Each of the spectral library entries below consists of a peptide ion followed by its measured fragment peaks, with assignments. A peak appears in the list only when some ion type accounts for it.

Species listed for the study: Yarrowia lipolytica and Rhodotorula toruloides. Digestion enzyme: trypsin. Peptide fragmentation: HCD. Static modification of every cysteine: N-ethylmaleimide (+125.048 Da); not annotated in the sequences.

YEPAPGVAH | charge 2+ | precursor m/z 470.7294
- mass_to_charge 110.070; intensity 4; ann imm. H
- mass_to_charge 136.075; intensity 48; ann imm. Y
- mass_to_charge 141.101; intensity 19; ann int. PA-CO
- mass_to_charge 155.081; intensity 2; ann int. PG
- mass_to_charge 156.076; intensity 14; ann y1
- mass_to_charge 169.096; intensity 25; ann int. PA
- mass_to_charge 227.113; intensity 11; ann y2
- mass_to_charge 240.631; intensity 21; ann y5++
- mass_to_charge 254.149; intensity 6; ann int. PGV
- mass_to_charge 265.117; intensity 72; ann a2
- mass_to_charge 276.149; intensity 1; ann y6++
- mass_to_charge 293.113; intensity 28; ann b2
- mass_to_charge 323.172; intensity 2; ann int. PAPG
- mass_to_charge 324.676; intensity 53; ann y7++
- mass_to_charge 325.186; intensity 13; ann int. APGV
- mass_to_charge 326.178; intensity 2; ann y3
- mass_to_charge 383.203; intensity 5; ann y4
- mass_to_charge 390.170; intensity 1; ann b3
- mass_to_charge 422.240; intensity 7; ann int. PAPGV
- mass_to_charge 480.256; intensity 100; ann y5
- mass_to_charge 493.276; intensity 13; ann int. PAPGVA
- mass_to_charge 551.294; intensity 10; ann y6
- mass_to_charge 648.346; intensity 63; ann y7
- mass_to_charge 759.384; intensity 2; ann y8-H2O
Posterior probability: 0.99

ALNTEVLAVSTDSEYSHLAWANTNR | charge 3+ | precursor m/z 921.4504
- mass_to_charge 157.133; intensity 19; ann a2
- mass_to_charge 175.118; intensity 4; ann y1
- mass_to_charge 185.127; intensity 13; ann b2
- mass_to_charge 188.102; intensity 3; ann int. NT-CO
- mass_to_charge 198.086; intensity 5; ann int. NT-H2O
- mass_to_charge 213.159; intensity 4; ann int. VL
- mass_to_charge 216.097; intensity 14; ann int. NT
- mass_to_charge 228.133; intensity 3; ann int. LN
- mass_to_charge 231.097; intensity 4; ann int. TE
- mass_to_charge 284.196; intensity 6; ann int. VLA
- mass_to_charge 299.171; intensity 10; ann b3
- mass_to_charge 327.129; intensity 5; ann int. NTE-H2O
- mass_to_charge 330.165; intensity 4; ann int. TEV
- mass_to_charge 345.140; intensity 5; ann int. NTE
- mass_to_charge 382.209; intensity 6; ann b4-H2O
- mass_to_charge 390.209; intensity 4; ann y3
- mass_to_charge 400.219; intensity 5; ann b4
- mass_to_charge 444.207; intensity 7; ann int. NTEV
- mass_to_charge 504.252; intensity 8; ann y4
- mass_to_charge 511.250; intensity 12; ann b5-H2O
- mass_to_charge 529.262; intensity 12; ann b5
- mass_to_charge 575.289; intensity 19; ann y5
- mass_to_charge 610.318; intensity 11; ann b6-H2O
- mass_to_charge 611.306; intensity 14; ann b6-NH3
- mass_to_charge 628.330; intensity 14; ann b6
- mass_to_charge 723.401; intensity 5; ann b7-H2O
- mass_to_charge 724.387; intensity 7; ann b7-NH3
- mass_to_charge 741.411; intensity 5; ann b7
- mass_to_charge 761.368; intensity 24; ann y6
- mass_to_charge 774.860; intensity 9; ann y13++
- mass_to_charge 794.440; intensity 3; ann b8-H2O
- mass_to_charge 795.426; intensity 7; ann b8-NH3
- mass_to_charge 812.451; intensity 6; ann b8
- mass_to_charge 832.400; intensity 38; ann y7
- mass_to_charge 882.900; intensity 12; ann y15++
- mass_to_charge 894.490; intensity 4; ann b9-NH3
- mass_to_charge 911.516; intensity 3; ann b9
- mass_to_charge 915.781; intensity 7; ann precursor-NH3+++
- mass_to_charge 917.412; intensity 3; ann y16-H2O++
- mass_to_charge 917.912; intensity 6; ann y16-H2O++ M+1
- mass_to_charge 926.415; intensity 55; ann y16++
- mass_to_charge 926.917; intensity 70; ann y16++ M+1
- mass_to_charge 945.487; intensity 17; ann y8
- mass_to_charge 966.943; intensity 3; ann y17-H2O++
- mass_to_charge 967.442; intensity 5; ann y17-NH3++
- mass_to_charge 975.949; intensity 41; ann y17++
- mass_to_charge 976.450; intensity 62; ann y17++ M+1
- mass_to_charge 1002.961; intensity 6; ann y18-NH3++
- mass_to_charge 1011.467; intensity 55; ann y18++
- mass_to_charge 1011.970; intensity 82; ann y18++ M+1
- mass_to_charge 1059.010; intensity 4; ann y19-H2O++
- mass_to_charge 1059.494; intensity 8; ann y19-NH3++
- mass_to_charge 1068.009; intensity 52; ann y19++
- mass_to_charge 1068.510; intensity 100; ann y19++ M+1
- mass_to_charge 1082.547; intensity 14; ann y9
- mass_to_charge 1117.545; intensity 30; ann y20++
- mass_to_charge 1118.045; intensity 68; ann y20++ M+1
- mass_to_charge 1169.581; intensity 15; ann y10
- mass_to_charge 1173.553; intensity 5; ann y21-NH3++
- mass_to_charge 1182.065; intensity 11; ann y21++
- mass_to_charge 1182.566; intensity 27; ann y21++ M+1
- mass_to_charge 1224.080; intensity 3; ann y22-NH3++
- mass_to_charge 1232.588; intensity 8; ann y22++
- mass_to_charge 1289.606; intensity 6; ann y23++
- mass_to_charge 1290.112; intensity 17; ann y23++ M+1
- mass_to_charge 1332.641; intensity 12; ann y11
- mass_to_charge 1461.681; intensity 3; ann y12
- mass_to_charge 1548.713; intensity 5; ann y13
- mass_to_charge 1549.716; intensity 5; ann y13 M+1
- mass_to_charge 1663.757; intensity 3; ann y14
- mass_to_charge 1851.828; intensity 5; ann y16
Posterior probability: 0.99

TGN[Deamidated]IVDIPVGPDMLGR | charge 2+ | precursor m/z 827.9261
- mass_to_charge 175.119; intensity 2; ann y1
- mass_to_charge 274.102; intensity 16; ann b3
- mass_to_charge 328.186; intensity 2; ann int. N[Deamidated]IV
- mass_to_charge 359.191; intensity 7; ann a4
- mass_to_charge 387.187; intensity 8; ann b4
- mass_to_charge 458.260; intensity 3; ann a5
- mass_to_charge 468.244; intensity 3; ann b5-H2O
- mass_to_charge 471.249; intensity 2; ann y9++
- mass_to_charge 476.266; intensity 3; ann y4
- mass_to_charge 486.257; intensity 7; ann b5
- mass_to_charge 583.273; intensity 7; ann b6-H2O
- mass_to_charge 601.282; intensity 13; ann b6
- mass_to_charge 686.369; intensity 4; ann a7
- mass_to_charge 688.347; intensity 2; ann y6
- mass_to_charge 696.357; intensity 2; ann b7-H2O
- mass_to_charge 714.368; intensity 7; ann b7
- mass_to_charge 745.366; intensity 8; ann y7
- mass_to_charge 811.423; intensity 2; ann b8
- mass_to_charge 924.455; intensity 2; ann y9-NH3
- mass_to_charge 941.487; intensity 100; ann y9
- mass_to_charge 1054.570; intensity 12; ann y10
- mass_to_charge 1169.596; intensity 25; ann y11
- mass_to_charge 1268.667; intensity 11; ann y12
Posterior probability: 0.95

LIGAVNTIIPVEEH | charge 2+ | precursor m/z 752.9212
- mass_to_charge 110.070; intensity 8; ann imm. H
- mass_to_charge 156.075; intensity 10; ann y1
- mass_to_charge 199.178; intensity 31; ann a2
- mass_to_charge 227.173; intensity 11; ann b2
- mass_to_charge 228.133; intensity 5; ann int. GAV
- mass_to_charge 242.148; intensity 4; ann int. IGA
- mass_to_charge 284.194; intensity 16; ann b3
- mass_to_charge 285.117; intensity 8; ann y2
- mass_to_charge 327.235; intensity 10; ann a4
- mass_to_charge 329.180; intensity 5; ann int. NTI
- mass_to_charge 341.215; intensity 17; ann int. IGAV
- mass_to_charge 355.230; intensity 18; ann b4
- mass_to_charge 358.156; intensity 14; ann int. VEE
- mass_to_charge 414.158; intensity 8; ann y3
- mass_to_charge 426.305; intensity 9; ann a5
- mass_to_charge 454.300; intensity 7; ann b5
- mass_to_charge 455.207; intensity 9; ann int. PVEE
- mass_to_charge 592.265; intensity 9; ann y5-H2O
- mass_to_charge 610.276; intensity 100; ann y5
- mass_to_charge 631.318; intensity 7; ann y12-NH3++
- mass_to_charge 651.379; intensity 7; ann b7-H2O
- mass_to_charge 652.358; intensity 6; ann b7-NH3
- mass_to_charge 669.378; intensity 5; ann b7
- mass_to_charge 723.359; intensity 33; ann y6
- mass_to_charge 743.901; intensity 5; ann precursor-H2O++
- mass_to_charge 765.449; intensity 5; ann b8-NH3
- mass_to_charge 836.441; intensity 16; ann y7
- mass_to_charge 937.490; intensity 22; ann y8
- mass_to_charge 1051.526; intensity 41; ann y9
- mass_to_charge 1150.589; intensity 22; ann y10
- mass_to_charge 1278.651; intensity 29; ann y12
Posterior probability: 0.99

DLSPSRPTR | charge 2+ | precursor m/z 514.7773
- mass_to_charge 175.119; intensity 8; ann y1
- mass_to_charge 201.123; intensity 14; ann a2
- mass_to_charge 229.118; intensity 8; ann b2
- mass_to_charge 288.154; intensity 2; ann a3
- mass_to_charge 316.150; intensity 4; ann b3
- mass_to_charge 348.693; intensity 12; ann y6-NH3++
- mass_to_charge 357.207; intensity 9; ann y6++
- mass_to_charge 373.220; intensity 5; ann y3
- mass_to_charge 392.208; intensity 5; ann y7-NH3++
- mass_to_charge 400.723; intensity 9; ann y7++
- mass_to_charge 448.258; intensity 3; ann y8-H2O++
- mass_to_charge 457.265; intensity 100; ann y8++
- mass_to_charge 505.773; intensity 13; ann precursor-H2O++
- mass_to_charge 506.265; intensity 6; ann precursor-NH3++
- mass_to_charge 656.340; intensity 2; ann b6
- mass_to_charge 696.378; intensity 15; ann y6-NH3
- mass_to_charge 713.409; intensity 3; ann y6
- mass_to_charge 783.407; intensity 8; ann y7-NH3
- mass_to_charge 800.441; intensity 2; ann y7
- mass_to_charge 826.447; intensity 3; ann a8
- mass_to_charge 854.435; intensity 5; ann b8
Posterior probability: 0.98

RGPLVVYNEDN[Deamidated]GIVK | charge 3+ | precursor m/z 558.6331
- mass_to_charge 129.101; intensity 4; ann y1-H2O
- mass_to_charge 130.086; intensity 3; ann y1-NH3
- mass_to_charge 136.075; intensity 61; ann imm. Y
- mass_to_charge 147.112; intensity 9; ann y1
- mass_to_charge 216.096; intensity 2; ann int. NE-CO
- mass_to_charge 226.081; intensity 3; ann int. NE-H2O
- mass_to_charge 235.143; intensity 4; ann int. VY-CO
- mass_to_charge 244.093; intensity 3; ann int. NE
- mass_to_charge 246.180; intensity 8; ann y2
- mass_to_charge 262.172; intensity 3; ann b5++
- mass_to_charge 263.138; intensity 3; ann int. VY
- mass_to_charge 278.113; intensity 9; ann int. YN
- mass_to_charge 311.704; intensity 4; ann b6++
- mass_to_charge 359.265; intensity 2; ann y3
- mass_to_charge 393.237; intensity 3; ann b7++
- mass_to_charge 396.273; intensity 3; ann a4
- mass_to_charge 407.158; intensity 2; ann int. YNE
- mass_to_charge 416.286; intensity 10; ann y4
- mass_to_charge 424.266; intensity 25; ann b4
- mass_to_charge 445.219; intensity 2; ann y8++
- mass_to_charge 495.340; intensity 15; ann a5
- mass_to_charge 514.778; intensity 4; ann b9++
- mass_to_charge 517.747; intensity 2; ann y9-H2O++
- mass_to_charge 518.239; intensity 3; ann y9-NH3++
- mass_to_charge 523.335; intensity 100; ann b5
- mass_to_charge 526.749; intensity 7; ann y9++
- mass_to_charge 531.314; intensity 15; ann y5
- mass_to_charge 567.775; intensity 2; ann y10-NH3++
- mass_to_charge 594.409; intensity 18; ann a6
- mass_to_charge 622.404; intensity 94; ann b6
- mass_to_charge 646.342; intensity 22; ann y6
- mass_to_charge 775.386; intensity 23; ann y7
- mass_to_charge 785.467; intensity 19; ann b7
- mass_to_charge 871.412; intensity 4; ann y8-H2O
- mass_to_charge 872.402; intensity 12; ann y8-NH3
- mass_to_charge 889.427; intensity 45; ann y8
- mass_to_charge 899.500; intensity 5; ann b8
- mass_to_charge 1034.476; intensity 5; ann y9-H2O
- mass_to_charge 1035.469; intensity 20; ann y9-NH3
- mass_to_charge 1052.492; intensity 34; ann y9
- mass_to_charge 1134.540; intensity 4; ann y10-NH3
- mass_to_charge 1151.570; intensity 5; ann y10
- mass_to_charge 1315.633; intensity 3; ann b12
Posterior probability: 0.99